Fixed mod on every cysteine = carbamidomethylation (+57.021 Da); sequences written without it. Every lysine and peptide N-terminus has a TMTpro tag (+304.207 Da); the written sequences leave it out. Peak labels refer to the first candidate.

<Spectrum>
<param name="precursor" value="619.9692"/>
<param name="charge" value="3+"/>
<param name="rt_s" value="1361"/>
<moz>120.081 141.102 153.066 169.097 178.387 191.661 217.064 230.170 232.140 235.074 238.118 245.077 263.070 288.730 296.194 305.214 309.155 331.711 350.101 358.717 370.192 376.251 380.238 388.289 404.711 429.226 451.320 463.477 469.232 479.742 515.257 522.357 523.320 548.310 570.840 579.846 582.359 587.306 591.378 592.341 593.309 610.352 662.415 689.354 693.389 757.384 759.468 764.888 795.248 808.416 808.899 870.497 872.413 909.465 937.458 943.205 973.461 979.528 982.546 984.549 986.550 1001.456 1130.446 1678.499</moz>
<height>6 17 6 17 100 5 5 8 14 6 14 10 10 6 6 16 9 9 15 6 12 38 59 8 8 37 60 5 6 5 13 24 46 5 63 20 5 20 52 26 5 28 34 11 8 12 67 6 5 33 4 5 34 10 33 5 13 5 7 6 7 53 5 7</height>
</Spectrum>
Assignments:
451.320 → y1
522.357 → y2
689.354 → y3
429.226 → y5²⁺
376.251 → b1
523.320 → b2
610.352 → b3
757.384 → b4
872.413 → b5
1001.456 → b6
591.378 → y3-H3PO4
296.194 → y3-H3PO4²⁺
662.415 → y4-H3PO4
331.711 → y4-H3PO4²⁺
759.468 → y5-H3PO4
380.238 → y5-H3PO4²⁺
592.341 → b3-H2O
693.389 → b4-CH4SO
808.416 → b5-CH4SO
937.458 → b6-CH4SO
582.359 → a3
973.461 → a6
587.306 → prec-H3PO4³⁺
141.102 → int. PA-CO
169.097 → int. PA
217.064 → int. SM(ox)-H2O
235.074 → int. SM(ox)
245.077 → int. DE
263.070 → int. M(ox)D
350.101 → int. SM(ox)D
120.081 → Imm-F
305.214 → cleaved tag
Assignment: AFSM(ox)DEPAS(ph)AK (confidence 0.99)
Modifications: oxidation on M4 and phosphorylation on S9; Calculated mass: 1856.8877 Da; Error: -1.0 ppm; Share of listed intensity explained: 68%; Bond coverage: 9 of 10; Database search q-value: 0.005; Source protein: G-protein coupled receptor family C group 5 member C (Gprc5c, Q8K3J9); Residues the ladder does not order: P7-A8

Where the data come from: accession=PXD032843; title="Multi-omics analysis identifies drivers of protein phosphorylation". Sample origin: Mus musculus. Sample details: strain: Collaborative Cross strains (mixed in multiplex); material: kidney; treatment: fasted 6 hours; extract: Fe-NTA phosphopeptide enrichment; multiplexed samples: male and female mice of 58 Collaborative Cross strains plus pooled reference. The digestion used Lys-C. Ion dissociation was performed by HCD.